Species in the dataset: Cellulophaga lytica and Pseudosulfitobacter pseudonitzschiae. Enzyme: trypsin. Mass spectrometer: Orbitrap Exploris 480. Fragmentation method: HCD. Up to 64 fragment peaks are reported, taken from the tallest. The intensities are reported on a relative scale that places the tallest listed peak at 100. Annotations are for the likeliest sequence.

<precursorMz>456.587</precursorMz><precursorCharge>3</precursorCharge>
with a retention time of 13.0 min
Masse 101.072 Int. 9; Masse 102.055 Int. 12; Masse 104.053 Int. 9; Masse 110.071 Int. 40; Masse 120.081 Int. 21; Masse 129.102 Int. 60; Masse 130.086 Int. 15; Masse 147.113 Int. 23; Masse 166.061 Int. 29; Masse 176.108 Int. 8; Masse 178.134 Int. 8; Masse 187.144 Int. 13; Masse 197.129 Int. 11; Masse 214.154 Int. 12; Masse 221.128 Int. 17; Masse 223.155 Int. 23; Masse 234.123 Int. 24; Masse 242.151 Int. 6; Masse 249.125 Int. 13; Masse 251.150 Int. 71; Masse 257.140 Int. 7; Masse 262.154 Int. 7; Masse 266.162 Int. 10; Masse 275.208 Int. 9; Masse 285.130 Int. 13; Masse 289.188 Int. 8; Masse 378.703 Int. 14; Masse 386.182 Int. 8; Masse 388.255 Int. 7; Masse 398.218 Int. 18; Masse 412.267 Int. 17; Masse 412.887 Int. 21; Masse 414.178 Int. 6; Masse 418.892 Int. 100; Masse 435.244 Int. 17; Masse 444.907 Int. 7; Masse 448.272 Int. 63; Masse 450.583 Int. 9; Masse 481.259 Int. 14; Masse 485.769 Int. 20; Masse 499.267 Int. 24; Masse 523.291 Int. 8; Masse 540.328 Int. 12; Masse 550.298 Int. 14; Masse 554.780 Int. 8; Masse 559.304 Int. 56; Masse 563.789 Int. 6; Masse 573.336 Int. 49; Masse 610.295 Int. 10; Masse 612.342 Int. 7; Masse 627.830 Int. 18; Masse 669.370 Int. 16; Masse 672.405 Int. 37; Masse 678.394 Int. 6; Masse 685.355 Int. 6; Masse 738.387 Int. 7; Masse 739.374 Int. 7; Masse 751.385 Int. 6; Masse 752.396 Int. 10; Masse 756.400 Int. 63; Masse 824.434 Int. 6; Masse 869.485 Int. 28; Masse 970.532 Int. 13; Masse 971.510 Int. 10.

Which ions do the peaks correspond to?
imm(Q) at 101.072, imm(E) at 102.055, imm(H) at 110.071, imm(F) at 120.081, y1-H2O+ at 129.102, y1-NH3+ at 130.086, y1+ at 147.113, internal FT-CO at 221.128, a2+ at 223.155, internal FT at 249.125, b2+ at 251.150, y4-NH3++ at 262.154, internal HK at 266.162, y2+ at 275.208, y6++ at 378.703, internal HFT at 386.182, b3+ at 398.218, y3+ at 412.267, y10+++ at 418.892, y7++ at 435.244, p-H2O+++ at 450.583, b4-H2O+ at 481.259, y8++ at 485.769, b4+ at 499.267, y4+ at 540.328, y9-H2O++ at 550.298, y9++ at 559.304, y10++ at 627.830, y5+ at 669.370, y6-H2O+ at 738.387, y6-NH3+ at 739.374, y6+ at 756.400, y7+ at 869.485, y8+ at 970.532

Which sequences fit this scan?
LHFTISEQHKK
Reliability: very high
Probable second peptide in the scan: QLVGQVAAK (2+, m/z 457.28): b2+ at 242.151, y3+ at 289.188, y4+ at 388.255, y6+ at 573.336, y7+ at 672.405